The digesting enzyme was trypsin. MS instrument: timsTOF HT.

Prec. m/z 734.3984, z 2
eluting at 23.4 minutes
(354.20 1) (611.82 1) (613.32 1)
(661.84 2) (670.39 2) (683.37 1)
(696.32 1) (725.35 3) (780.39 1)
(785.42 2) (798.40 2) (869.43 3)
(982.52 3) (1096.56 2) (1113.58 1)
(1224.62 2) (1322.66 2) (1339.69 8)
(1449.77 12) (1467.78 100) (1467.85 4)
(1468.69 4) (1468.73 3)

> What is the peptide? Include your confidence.
KPQSEIDAINQPK
Assignment confidence: 0.99
Not ruled out: none found

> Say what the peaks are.
661.84  y12-NH3++
670.39  y6+
683.37  b6+
780.39  b7-H2O+
785.42  y7+
798.40  b7+
869.43  b8+
982.52  b9+
1096.56  b10+
1224.62  b11+
1322.66  y12-NH3+
1339.69  y12+
1467.78  precursor+

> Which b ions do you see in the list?
b6, b7, b8, b9, b10 and b11.